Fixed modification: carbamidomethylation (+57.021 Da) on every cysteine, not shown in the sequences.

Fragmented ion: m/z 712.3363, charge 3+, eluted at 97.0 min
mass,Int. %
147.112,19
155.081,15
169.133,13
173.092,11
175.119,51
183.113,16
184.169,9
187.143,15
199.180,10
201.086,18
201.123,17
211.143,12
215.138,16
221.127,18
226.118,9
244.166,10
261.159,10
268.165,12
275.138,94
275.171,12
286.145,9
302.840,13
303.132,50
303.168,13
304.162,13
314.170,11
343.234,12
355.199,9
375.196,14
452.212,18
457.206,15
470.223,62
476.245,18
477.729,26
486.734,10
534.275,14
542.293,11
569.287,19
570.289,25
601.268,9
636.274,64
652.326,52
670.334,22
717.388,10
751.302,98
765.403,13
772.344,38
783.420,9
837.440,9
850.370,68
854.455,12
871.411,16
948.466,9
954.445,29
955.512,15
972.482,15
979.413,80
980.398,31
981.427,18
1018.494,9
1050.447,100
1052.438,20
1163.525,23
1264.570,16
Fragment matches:
175.119  y1
304.162  y2
375.196  y3
476.245  y4
636.274  y5
751.302  y6
850.370  y7
979.413  y8
1050.447  y9
1163.525  y10
1264.570  y11
303.132  b2
457.206  b4
570.289  b5
772.344  b7
871.411  b8
286.145  y2-H2O
954.445  b9-H2O
275.138  a2
542.293  a5
155.081  internal PG
173.092  internal TA
183.113  internal LS-H2O
187.143  internal TI-CO
201.086  internal AE
201.123  internal LS
215.138  internal TI
268.165  internal PGL
314.170  internal IAE
470.223  internal PGLSD
569.287  internal PGLSDV
Best candidate: [Delta:H(2)C(2)]-EFPGLSDVTIAEVDCTAER, 85%
PTMs: an acetaldehyde adduct on the N-terminus
Theoretical neutral mass: 2133.9888 Da
Bonds covered: 15 of 18
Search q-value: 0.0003
From protein: Thioredoxin domain-containing protein 5 (Txndc5, Q91W90)
Location: 352-370
Protein's organism: Mus musculus
Order not shown by the fragments: E1-F2, P3-G4, S6-D7

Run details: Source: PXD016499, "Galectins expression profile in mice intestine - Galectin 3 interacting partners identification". The sample under study is from Mus musculus. Sample conditions: strain: C57BL/6; material: jejunum enterocytes. Protein cleavage by trypsin. The peptide ions were fragmented by HCD.